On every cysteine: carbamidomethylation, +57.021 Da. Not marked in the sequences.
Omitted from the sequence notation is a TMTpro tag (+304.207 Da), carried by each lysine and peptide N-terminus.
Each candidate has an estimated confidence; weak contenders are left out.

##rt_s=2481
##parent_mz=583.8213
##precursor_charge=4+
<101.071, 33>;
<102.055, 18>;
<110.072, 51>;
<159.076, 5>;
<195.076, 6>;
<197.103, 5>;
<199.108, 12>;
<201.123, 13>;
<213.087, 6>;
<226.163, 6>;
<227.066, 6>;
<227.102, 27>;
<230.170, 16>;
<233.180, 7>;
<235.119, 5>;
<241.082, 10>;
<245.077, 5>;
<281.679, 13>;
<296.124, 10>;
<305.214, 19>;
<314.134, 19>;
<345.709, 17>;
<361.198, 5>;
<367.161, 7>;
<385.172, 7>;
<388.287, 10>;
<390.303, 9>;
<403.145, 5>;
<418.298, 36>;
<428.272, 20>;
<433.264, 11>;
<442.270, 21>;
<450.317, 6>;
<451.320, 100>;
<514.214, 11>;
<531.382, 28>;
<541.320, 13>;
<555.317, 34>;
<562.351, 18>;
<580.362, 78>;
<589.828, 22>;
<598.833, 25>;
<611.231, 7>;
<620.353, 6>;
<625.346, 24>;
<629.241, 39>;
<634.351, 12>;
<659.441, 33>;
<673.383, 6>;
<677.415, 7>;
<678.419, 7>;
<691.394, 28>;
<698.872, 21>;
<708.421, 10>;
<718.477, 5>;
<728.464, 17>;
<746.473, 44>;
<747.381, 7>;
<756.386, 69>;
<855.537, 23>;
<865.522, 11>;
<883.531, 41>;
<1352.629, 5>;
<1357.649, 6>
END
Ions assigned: 451.320 y_1 +K; 226.163 y_1²⁺; 580.362 y_2 +E; 708.421 y_3 +Q; 418.298 b_1 +L; 531.382 b_2 +I; 659.441 b_3 +Q; 746.473 b_4 +S; 883.531 b_5 +H; 442.270 b_5²⁺; 555.317 b_7²⁺ +PE; 598.833 b_8²⁺ +S; 634.351 b_9²⁺ +A; 698.872 b_10²⁺ +E; 756.386 b_11²⁺ +D; 562.351 y_2-H2O; 281.679 y_2-H2O²⁺; 691.394 y_3-NH3; 345.709 y_3-H2O²⁺; 728.464 b_4-H2O; 865.522 b_5-H2O; 433.264 b_5-H2O²⁺; 589.828 b_8-H2O²⁺; 625.346 b_9-H2O²⁺; 747.381 b_11-H2O²⁺; 390.303 a_1; 718.477 a_4; 855.537 a_5; 159.076 int(SA); 199.108 int(PE-CO); 227.066 int(ED-H2O); 227.102 int(PE); 235.119 int(HP); 245.077 int(ED); 296.124 int(PES-H2O); 314.134 int(PES); 385.172 int(PESA); 403.145 int(SAED); 514.214 int(PESAE); 629.241 int(PESAED); 101.071 Imm-Q; 102.055 Imm-E; 110.072 Imm-H; 305.214 intact tag
Suggested sequence: LIQSHPESAEDLQEK
Probability correct: 99%
PTMs: only the fixed ones; Calculated mass: 2331.2567 Da; Bonds covered: 13 of 14; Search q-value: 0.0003; Protein match: Spectrin alpha chain, non-erythrocytic 1 (SPTAN1, Q13813); Position in protein: 1299-1313; Protein's organism: Homo sapiens; Measured neutral mass: 2331.256 Da; Order not fixed by the main ion series: P6-E7

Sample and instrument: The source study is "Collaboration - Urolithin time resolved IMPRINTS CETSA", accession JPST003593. The sample was sourced from Homo sapiens. Sample details: strain: HEK293; material: cells; fraction: 8. Proteolytic enzyme: trypsin. Instrument and fragmentation method: Q Exactive, HCD.